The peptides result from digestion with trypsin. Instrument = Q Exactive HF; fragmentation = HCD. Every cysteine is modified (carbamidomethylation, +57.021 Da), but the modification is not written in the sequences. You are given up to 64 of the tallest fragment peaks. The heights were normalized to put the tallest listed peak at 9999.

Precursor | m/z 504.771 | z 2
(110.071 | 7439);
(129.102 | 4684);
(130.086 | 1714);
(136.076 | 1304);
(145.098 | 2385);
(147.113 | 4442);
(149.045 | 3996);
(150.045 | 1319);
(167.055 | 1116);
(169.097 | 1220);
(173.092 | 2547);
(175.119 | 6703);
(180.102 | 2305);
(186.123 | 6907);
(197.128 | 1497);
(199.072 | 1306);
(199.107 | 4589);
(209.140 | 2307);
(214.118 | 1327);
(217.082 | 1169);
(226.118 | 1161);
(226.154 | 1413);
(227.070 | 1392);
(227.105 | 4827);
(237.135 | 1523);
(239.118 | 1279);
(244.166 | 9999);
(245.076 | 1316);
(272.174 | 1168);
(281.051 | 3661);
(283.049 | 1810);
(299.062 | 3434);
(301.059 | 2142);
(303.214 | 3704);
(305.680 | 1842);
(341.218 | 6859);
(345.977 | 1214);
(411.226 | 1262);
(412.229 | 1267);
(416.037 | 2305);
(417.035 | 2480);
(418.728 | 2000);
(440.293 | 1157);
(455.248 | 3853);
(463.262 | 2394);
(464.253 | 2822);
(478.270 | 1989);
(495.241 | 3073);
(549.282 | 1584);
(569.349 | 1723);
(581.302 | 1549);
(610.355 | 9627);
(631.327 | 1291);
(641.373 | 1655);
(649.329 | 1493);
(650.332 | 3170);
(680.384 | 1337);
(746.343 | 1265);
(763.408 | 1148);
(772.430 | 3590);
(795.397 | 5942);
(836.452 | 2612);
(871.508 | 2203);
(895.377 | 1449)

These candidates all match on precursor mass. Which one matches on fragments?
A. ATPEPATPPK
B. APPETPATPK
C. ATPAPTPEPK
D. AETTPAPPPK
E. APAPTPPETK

Select A (ATPEPATPPK). Count the b and y ions that match: 8 for A, 3 for B, 5 for C, 3 for D and 2 for E.

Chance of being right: 99%
What each peak is: y1-18 (129.102); y1-17 (130.086); a2 (145.098); y1 (147.113); b2 (173.092); y2-18 (226.154); y2 (244.166); y6^2+ (305.680); y3 (341.218); y8^2+ (418.728); int. PATPP (464.253); y6 (610.355); y8 (836.452)